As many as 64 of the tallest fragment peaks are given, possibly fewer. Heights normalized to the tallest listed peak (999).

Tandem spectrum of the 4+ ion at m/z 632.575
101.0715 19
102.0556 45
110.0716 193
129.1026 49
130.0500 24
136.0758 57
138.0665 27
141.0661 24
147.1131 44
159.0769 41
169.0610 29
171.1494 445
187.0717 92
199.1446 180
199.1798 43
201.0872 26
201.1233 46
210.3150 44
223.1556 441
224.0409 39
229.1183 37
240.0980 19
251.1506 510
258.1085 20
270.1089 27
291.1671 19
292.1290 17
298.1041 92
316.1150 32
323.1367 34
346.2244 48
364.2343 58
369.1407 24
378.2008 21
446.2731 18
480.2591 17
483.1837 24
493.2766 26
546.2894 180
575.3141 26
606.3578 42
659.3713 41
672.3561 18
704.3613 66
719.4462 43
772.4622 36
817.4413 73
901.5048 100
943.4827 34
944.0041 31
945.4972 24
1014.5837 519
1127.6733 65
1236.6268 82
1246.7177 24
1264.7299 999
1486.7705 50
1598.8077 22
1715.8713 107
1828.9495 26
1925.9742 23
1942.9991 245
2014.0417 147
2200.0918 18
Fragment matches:
* 101.0715 = Imm-Q
* 102.0556 = Imm-E
* 110.0716 = Imm-H
* 129.1026 = y1-H2O
* 136.0758 = Imm-Y
* 147.1131 = y1
* 171.1494 = a2
* 199.1446 = b2
* 240.0980 = int(GEA-H2O)
* 258.1085 = int(GEA)
* 292.1290 = int(GAY)
* 298.1041 = int(EGE-H2O)
* 316.1150 = int(EGE)
* 446.2731 = y4
* 480.2591 = int(ITQH)
* 575.3141 = y5
* 704.3613 = y6
* 817.4413 = y7
* 943.4827 = y17²⁺
* 945.4972 = y8
* 1236.6268 = y11
* 1486.7705 = y13
* 1715.8713 = y15
* 1828.9495 = y16
* 1925.9742 = y18-NH3
* 1942.9991 = y18
* 2014.0417 = y19
* 2200.0918 = y21
What it could be:
* VVEGEAGGITQHIGAYQIEENGKK: 99%
Elemental formula: C109H175N31O38 | Theoretical neutral mass: 2526.2714 Da | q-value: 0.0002

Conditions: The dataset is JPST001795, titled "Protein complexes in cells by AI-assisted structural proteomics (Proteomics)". Source species: Bacillus subtilis subsp. subtilis str. 168. Conditions of this sample: strain: 168. Proteins were digested with trypsin. Which instrument? Q Exactive.